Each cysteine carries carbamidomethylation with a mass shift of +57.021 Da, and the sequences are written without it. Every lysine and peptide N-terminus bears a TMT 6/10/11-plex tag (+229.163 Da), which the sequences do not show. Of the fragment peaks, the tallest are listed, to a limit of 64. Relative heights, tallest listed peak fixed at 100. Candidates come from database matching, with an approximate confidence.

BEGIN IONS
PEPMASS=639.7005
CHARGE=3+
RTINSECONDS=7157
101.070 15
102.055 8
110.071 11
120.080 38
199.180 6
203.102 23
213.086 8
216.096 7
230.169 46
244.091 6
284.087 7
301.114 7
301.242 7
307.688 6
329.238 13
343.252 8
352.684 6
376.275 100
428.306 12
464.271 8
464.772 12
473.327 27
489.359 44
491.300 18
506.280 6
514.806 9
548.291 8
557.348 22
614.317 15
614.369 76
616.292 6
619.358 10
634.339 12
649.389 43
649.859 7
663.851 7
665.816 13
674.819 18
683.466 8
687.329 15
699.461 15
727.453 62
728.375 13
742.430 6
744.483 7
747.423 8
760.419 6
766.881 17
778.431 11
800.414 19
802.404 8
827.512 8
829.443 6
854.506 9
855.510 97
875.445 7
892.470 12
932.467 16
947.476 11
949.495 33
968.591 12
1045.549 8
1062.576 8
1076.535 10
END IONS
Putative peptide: VVEGLQIGNECLK
Confidence: 99%
Formula: C78[13C]8H147N19[15N]2O25S; Error: -0.5 ppm; Intensity explained: 62%; Backbone bonds with an ion: 12 of 12; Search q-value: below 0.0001; Precursor neutral mass: 1916.080 Da; Order not fixed by the main ion series: none
Peak identities: y1 (376.275), y2 (489.359), y3 (649.389), y4 (778.431), y5 (892.470), y6 (949.495), y7 (1062.576), b1 (329.238), b2 (428.306), b3 (557.348), b4 (614.369), b5 (727.453), b6 (855.510), b7 (968.591), y4-H2O (760.419), y5-NH3 (875.445), y6-NH3 (932.467), y7-NH3 (1045.549), a1 (301.242), a5 (699.461), a6 (827.512), int. NE-CO (216.096), int. NE (244.091), int. GNE (301.114), imm Q (101.070), imm E (102.055), cleaved tag (230.169)

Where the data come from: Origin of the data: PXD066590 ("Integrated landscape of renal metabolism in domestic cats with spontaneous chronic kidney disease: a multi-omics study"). Sample origin: Felis catus. Experimental condition: material: kidney cortex. Proteolysis: trypsin. Spectra from Orbitrap Fusion Lumos.